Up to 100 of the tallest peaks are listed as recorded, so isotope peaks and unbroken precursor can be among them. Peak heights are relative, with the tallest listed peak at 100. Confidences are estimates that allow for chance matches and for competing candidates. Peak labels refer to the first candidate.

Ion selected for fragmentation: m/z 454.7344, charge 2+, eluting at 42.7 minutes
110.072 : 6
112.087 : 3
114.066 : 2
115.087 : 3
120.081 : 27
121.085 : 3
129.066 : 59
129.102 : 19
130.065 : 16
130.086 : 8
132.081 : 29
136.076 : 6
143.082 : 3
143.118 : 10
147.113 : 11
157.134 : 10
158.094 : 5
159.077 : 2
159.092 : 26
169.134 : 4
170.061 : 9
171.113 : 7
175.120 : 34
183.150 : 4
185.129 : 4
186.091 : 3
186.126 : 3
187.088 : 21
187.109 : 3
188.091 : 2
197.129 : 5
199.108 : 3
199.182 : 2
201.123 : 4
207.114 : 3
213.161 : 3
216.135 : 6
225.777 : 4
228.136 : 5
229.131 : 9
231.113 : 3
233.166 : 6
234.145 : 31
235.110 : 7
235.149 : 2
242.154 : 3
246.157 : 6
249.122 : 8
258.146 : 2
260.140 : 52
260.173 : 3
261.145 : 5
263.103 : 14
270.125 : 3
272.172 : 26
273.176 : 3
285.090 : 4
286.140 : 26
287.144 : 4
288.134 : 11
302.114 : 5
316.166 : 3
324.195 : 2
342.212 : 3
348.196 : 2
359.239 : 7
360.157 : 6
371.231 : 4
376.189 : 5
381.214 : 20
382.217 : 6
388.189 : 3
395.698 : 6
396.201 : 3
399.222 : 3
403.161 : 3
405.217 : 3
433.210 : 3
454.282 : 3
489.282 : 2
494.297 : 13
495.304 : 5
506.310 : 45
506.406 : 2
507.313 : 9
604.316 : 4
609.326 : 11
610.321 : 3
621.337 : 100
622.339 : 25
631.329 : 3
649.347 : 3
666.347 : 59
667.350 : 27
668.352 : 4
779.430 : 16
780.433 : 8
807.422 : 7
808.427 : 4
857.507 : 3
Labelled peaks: 175.120 [y1], 246.157 [y2], 359.239 [y3], 506.310 [y4], 621.337 [y5], 807.422 [y6], 288.134 [b2], 403.161 [b3], 158.094 [y1-NH3], 229.131 [y2-NH3], 342.212 [y3-NH3], 489.282 [y4-NH3], 604.316 [y5-NH3], 395.698 [y6-NH3²⁺], 270.125 [b2-H2O], 260.140 [a2], 376.189 [DFI internal], 112.087 [R-NH3 immonium], 120.081 [F immonium], 159.092 [W immonium], 121.085 [F immonium iso1], 261.145 [a2 iso1], 396.201 [y6-NH3²⁺ iso1], 507.313 [y4 iso1], 622.339 [y5 iso1], 808.427 [y6 iso1]
Proposed peptides:
- TWDFIAR | 99%
Modifications: none; Calculated mass: 907.4552 Da; Share of listed intensity explained: 39%; Residues the ladder does not order: none

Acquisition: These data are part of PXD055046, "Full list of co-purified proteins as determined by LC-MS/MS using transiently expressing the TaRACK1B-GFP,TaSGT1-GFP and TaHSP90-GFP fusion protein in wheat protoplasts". Sample organism: Triticum aestivum. Sample conditions: material: protoplasts; genotype: transient expression of TaSGT1-GFP; treatment: bait TaSGT1-GFP; time: 16 h after transfection; extract: immunoprecipitation eluate. The protein sample was treated with trypsin for digestion. Peptide fragmentation: HCD.